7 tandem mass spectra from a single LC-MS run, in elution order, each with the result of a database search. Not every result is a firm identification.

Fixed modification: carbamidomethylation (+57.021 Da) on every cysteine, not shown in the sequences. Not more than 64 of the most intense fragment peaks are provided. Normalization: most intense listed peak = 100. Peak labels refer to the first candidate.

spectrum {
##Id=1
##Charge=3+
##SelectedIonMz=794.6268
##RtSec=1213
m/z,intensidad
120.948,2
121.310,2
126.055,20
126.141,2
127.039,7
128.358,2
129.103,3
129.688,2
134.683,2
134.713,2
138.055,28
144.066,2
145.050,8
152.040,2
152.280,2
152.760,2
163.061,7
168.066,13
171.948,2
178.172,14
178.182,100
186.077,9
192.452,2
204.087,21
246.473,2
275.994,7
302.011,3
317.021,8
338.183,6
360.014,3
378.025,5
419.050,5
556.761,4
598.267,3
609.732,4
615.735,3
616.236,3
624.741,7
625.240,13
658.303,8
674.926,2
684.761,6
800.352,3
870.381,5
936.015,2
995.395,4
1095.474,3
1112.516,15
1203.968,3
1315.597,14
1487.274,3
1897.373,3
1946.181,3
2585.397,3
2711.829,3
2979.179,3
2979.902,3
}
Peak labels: none made
Best candidate: unassigned

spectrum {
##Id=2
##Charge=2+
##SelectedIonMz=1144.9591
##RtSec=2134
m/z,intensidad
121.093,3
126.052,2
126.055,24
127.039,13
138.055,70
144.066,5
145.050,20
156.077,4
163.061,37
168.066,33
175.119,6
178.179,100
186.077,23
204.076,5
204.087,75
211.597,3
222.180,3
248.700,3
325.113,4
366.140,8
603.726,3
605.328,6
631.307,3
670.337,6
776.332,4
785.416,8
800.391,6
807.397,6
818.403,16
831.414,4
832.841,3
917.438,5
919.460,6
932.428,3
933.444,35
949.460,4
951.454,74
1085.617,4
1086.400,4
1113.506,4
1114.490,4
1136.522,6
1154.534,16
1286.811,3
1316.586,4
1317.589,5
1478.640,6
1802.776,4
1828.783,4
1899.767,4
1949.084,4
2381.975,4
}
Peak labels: none made
Best candidate: unknown

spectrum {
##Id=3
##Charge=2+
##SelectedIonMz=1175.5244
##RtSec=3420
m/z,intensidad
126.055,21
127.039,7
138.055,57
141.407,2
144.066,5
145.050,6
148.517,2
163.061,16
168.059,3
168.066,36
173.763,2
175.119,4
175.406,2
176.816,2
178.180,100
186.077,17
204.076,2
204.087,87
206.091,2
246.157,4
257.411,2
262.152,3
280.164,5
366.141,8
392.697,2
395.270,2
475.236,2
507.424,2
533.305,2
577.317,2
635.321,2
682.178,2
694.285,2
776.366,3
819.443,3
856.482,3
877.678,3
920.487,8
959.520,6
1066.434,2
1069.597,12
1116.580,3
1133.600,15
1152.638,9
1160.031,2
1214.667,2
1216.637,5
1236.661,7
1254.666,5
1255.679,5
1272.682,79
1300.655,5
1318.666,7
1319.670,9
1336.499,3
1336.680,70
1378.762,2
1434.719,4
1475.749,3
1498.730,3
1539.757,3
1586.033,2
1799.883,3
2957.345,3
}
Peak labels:
y13+ isotope: 1319.670
y13+: 1318.666
y9+: 959.520
y13-H2O+: 1300.655
y1+: 175.119
y2+: 262.152
y5+: 533.305
Best candidate: DGEDLDSQGDGSSQPDTISIASR [55%]

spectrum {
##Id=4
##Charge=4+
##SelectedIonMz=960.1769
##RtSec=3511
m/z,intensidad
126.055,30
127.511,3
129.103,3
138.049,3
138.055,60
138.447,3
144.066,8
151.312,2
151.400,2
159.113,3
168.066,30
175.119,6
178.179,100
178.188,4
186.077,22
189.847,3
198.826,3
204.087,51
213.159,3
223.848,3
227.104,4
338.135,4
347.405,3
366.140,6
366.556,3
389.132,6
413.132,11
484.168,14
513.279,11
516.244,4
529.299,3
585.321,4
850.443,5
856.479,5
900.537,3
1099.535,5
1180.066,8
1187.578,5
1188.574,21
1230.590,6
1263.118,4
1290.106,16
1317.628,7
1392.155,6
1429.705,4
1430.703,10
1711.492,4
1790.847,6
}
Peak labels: none made
Best candidate: no peptide assigned

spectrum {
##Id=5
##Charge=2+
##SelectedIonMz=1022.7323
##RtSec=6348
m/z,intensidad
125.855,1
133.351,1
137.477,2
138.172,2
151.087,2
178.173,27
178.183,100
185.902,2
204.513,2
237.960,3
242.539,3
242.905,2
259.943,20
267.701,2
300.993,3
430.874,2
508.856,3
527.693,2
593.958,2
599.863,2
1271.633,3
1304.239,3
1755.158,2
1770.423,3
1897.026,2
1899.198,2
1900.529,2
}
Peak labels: none made
Best candidate: unassigned

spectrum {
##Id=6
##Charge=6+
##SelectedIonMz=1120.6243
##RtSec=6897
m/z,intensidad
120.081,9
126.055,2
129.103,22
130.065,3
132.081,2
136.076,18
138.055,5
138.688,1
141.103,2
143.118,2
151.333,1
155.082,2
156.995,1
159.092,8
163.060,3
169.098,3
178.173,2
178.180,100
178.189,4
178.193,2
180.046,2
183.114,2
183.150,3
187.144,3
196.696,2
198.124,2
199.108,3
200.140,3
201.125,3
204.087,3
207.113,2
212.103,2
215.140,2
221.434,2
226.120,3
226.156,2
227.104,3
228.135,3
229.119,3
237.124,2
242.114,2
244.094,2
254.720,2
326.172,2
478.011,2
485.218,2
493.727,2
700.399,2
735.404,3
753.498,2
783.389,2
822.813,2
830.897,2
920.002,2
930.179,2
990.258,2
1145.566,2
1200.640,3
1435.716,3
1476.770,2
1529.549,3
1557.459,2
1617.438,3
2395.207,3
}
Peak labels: none made
Best candidate: no confident match

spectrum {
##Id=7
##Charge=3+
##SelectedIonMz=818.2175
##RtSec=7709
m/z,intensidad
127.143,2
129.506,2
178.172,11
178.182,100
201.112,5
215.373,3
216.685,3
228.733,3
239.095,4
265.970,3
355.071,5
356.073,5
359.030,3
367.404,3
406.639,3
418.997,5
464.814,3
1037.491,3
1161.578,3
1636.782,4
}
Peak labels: none made
Best candidate: none found

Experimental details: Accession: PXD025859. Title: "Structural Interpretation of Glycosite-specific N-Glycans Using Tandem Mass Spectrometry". Sample details: organism: Mus musculus; material: brain; treatment: fucosidase. The sample was digested using trypsin. The peptide ions were fragmented by HCD; the mass spectrometer was Orbitrap Fusion Lumos.